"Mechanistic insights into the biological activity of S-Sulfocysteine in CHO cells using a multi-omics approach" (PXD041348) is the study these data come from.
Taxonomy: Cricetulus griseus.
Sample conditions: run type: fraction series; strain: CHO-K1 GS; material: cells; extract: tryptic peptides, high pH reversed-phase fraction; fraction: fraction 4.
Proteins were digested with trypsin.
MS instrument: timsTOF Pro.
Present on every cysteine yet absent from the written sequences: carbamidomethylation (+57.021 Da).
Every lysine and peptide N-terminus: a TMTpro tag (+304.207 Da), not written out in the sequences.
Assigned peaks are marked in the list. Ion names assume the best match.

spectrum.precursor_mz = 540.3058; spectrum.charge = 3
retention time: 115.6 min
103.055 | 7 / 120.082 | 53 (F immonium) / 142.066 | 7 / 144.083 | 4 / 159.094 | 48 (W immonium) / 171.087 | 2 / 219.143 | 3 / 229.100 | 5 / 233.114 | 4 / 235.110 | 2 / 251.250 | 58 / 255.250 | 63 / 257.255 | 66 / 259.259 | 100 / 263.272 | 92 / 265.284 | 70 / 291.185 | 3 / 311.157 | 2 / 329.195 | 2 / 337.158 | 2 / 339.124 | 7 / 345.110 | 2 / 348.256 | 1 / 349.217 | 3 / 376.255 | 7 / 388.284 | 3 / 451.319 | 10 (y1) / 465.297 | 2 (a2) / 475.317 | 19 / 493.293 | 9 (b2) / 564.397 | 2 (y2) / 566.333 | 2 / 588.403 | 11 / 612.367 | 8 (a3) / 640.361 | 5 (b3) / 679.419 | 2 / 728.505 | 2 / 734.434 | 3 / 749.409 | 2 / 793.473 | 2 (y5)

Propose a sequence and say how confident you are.
TSFWGGDLK, probability 98%

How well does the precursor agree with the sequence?
With a calculated m/z of 540.3077, the error comes to -3.5 ppm.

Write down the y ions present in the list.
y1, y2 and y5.

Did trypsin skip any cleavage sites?
No missed sites.